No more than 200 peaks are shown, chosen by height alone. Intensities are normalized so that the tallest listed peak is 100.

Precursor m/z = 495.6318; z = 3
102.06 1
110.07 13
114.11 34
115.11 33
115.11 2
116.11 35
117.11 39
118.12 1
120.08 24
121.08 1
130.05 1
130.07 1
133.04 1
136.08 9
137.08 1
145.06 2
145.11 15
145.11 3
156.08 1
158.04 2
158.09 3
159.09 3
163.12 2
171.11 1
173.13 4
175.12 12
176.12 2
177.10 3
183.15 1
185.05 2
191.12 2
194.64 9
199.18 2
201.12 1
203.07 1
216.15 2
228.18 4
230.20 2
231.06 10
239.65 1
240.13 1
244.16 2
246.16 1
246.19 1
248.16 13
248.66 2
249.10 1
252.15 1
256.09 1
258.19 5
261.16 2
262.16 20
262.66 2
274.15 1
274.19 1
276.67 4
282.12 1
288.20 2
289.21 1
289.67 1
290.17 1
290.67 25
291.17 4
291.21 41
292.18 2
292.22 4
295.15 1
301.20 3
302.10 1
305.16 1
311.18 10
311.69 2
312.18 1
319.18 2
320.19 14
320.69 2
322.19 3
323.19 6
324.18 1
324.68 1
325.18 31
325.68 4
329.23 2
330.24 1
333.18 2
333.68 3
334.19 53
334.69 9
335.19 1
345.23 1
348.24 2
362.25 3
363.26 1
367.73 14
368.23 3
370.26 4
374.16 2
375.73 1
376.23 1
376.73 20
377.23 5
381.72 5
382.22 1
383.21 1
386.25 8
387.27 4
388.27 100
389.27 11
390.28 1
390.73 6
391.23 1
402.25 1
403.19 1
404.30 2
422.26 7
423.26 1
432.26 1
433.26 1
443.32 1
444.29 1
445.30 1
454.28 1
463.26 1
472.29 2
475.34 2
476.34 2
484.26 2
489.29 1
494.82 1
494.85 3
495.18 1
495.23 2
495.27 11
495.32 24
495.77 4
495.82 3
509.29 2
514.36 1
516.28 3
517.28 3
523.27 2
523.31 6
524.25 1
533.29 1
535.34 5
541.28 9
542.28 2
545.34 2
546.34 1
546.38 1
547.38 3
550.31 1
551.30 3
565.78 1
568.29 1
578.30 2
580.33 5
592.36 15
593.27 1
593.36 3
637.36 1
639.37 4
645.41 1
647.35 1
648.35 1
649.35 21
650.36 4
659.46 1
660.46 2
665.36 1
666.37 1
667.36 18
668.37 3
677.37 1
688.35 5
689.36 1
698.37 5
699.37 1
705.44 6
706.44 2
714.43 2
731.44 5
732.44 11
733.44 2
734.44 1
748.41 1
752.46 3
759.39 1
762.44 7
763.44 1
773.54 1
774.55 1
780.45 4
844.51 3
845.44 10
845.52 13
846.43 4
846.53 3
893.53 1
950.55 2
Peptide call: [+144.1021]-LQHGSILGFPK[+144.1021]
Confidence in the match: high
Next best: nothing close
Modified residues: an iTRAQ 4-plex tag on the N-terminus and an iTRAQ 4-plex tag on K11
Molecular formula: C64[13C]6H113N17[15N]2O16
Calculated mass: 1483.8755 Da
Precursor mass error: -1.3 ppm
Intensity explained: 61%
Cleavages seen: 10 of 10
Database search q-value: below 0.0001
Taxon: Mus musculus
Observed mass: 1483.874 Da
What each peak is: y2 = 388.27, b5^2 = 334.19, y1 = 291.21, reporter ion = 117.11, reporter ion = 116.11, reporter ion = 114.11, reporter ion = 115.11, b5-H2O^2 = 325.18, b4^2 = 290.67, Imm-F = 120.08, b5-H2O = 649.35, b3^2 = 262.16, b5 = 667.36, tag ion = 145.11, y4 = 592.36, Imm-H = 110.07, y2+i = 389.27, b5^2+i = 334.69, y2^2 = 194.64, b2 = 386.25, b6-H2O = 762.44, b3 = 523.31, y5 = 705.44, b6^2 = 390.73, b4 = 580.33, b6-H2O^2 = 381.72, y3 = 535.34, b1 = 258.19, b4^2+i = 291.17, b5-H2O^2+i = 325.68, a5 = 639.37, b5-H2O+i = 650.36, y1+i = 292.22, b6 = 780.45, internal SI-CO = 173.13, y2-H2O = 370.26, a6 = 752.46, b5+i = 668.37, y4+i = 593.36, b8 = 950.55, a1 = 230.20, reporter ion = 115.11, internal GS = 145.06, b3^2+i = 262.66, y5+i = 706.44, Imm-F+i = 121.08, b6^2+i = 391.23, reporter ion+i = 118.12, b5^2+2i = 335.19, b6-H2O^2+i = 382.22, y1-NH3 = 274.19, b7 = 893.53, internal LG = 171.11, internal HGS = 282.12, b6-H2O+i = 763.44, internal SI = 201.12

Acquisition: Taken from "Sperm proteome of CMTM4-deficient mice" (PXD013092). The analysed material came from Mus musculus. Sample details: material: sperm; itraq mix: Cmtm4 knockout and wild type. Cleaved with trypsin. The instrument was Q Exactive.